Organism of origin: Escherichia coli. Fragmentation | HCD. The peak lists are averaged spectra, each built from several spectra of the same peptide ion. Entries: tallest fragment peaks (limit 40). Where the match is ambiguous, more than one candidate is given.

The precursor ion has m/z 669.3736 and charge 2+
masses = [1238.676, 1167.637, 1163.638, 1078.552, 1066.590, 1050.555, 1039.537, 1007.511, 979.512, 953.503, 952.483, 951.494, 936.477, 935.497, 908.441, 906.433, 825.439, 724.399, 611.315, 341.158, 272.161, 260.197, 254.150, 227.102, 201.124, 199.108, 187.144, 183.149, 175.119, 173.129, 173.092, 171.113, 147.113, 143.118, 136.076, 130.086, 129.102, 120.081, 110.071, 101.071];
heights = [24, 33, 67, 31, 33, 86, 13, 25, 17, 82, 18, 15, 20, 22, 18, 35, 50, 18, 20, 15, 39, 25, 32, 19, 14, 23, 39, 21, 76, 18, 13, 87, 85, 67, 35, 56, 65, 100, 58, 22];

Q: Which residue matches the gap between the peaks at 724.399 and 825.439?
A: Measured gap 101.040 versus residue mass 101.048: a match to threonine (T).

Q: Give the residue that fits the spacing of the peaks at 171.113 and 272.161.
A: The distance between the peaks is 101.048, which fits the residue mass of threonine (T), 101.048.

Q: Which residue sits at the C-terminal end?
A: K (lysine).

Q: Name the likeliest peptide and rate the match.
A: VATIQTLGGSGALK and a sodium ion in place of a proton (+21.982 Da), position not fixed by the fragments
Reliability: firm, 99%

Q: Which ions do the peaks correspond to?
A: 611.315 -> y7; 724.399 -> y8; 825.439 -> y9; 953.503 -> y10; 1066.590 -> y11; 1167.637 -> y12; 1238.676 -> y13; 171.113 -> b2; 272.161 -> b3; 935.497 -> y10-18; 936.477 -> y10-17; 254.150 -> b3-18; 1039.537 -> b12-17; 143.118 -> a2; 101.071 -> immonium Q

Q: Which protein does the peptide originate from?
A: Aromatic-amino-acid aminotransferase (tyrB, P04693), residues 96 to 109.

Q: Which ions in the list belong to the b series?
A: b2 and b3.

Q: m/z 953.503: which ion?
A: mz=953.503; ion=y10; description=the last 10 residues (QTLGGSGALK), charge 1+